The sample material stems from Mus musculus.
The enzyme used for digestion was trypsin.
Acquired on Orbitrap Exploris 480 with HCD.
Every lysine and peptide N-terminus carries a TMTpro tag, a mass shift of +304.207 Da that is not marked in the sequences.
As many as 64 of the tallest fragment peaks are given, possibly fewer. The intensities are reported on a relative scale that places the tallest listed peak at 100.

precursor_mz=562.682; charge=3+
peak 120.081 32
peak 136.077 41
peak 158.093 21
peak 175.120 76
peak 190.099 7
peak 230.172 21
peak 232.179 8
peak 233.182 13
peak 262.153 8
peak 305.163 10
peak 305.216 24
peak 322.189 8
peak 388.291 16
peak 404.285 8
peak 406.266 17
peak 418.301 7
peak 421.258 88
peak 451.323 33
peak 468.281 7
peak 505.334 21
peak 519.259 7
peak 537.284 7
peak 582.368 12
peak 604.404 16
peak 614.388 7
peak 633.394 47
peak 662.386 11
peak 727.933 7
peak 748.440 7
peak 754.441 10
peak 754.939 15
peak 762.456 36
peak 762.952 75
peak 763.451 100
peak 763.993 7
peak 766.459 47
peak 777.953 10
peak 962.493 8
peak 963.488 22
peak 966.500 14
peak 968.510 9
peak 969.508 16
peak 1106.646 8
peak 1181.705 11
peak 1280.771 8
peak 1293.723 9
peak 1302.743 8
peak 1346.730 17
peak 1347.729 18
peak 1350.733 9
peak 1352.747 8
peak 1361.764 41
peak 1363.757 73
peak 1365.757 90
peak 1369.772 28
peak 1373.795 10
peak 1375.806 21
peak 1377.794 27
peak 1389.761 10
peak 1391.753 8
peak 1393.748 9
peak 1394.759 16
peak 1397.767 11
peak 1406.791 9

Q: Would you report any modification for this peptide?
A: No modifications to list.

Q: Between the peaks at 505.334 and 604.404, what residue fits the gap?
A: A residue mass of 99.068, that of valine (V), matches the observed gap of 99.070.

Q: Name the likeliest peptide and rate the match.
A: TVVNKDVFR
ID confidence: 99%

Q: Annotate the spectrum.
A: y1 = 175.120, y2 = 322.189, y3 = 421.258, y7 = 1181.705, y8 = 1280.771, b1 = 406.266, b2 = 505.334, b3 = 604.404, b6^2 = 633.394, y1-NH3 = 158.093, y2-NH3 = 305.163, y4-NH3 = 519.259, internal-NKD = 662.386, imm. F = 120.081, tag ion = 305.216

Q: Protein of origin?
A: Large ribosomal subunit protein eL27 (Rpl27, P61358), residues 94 to 102.

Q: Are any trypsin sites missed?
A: missed=1; after K5.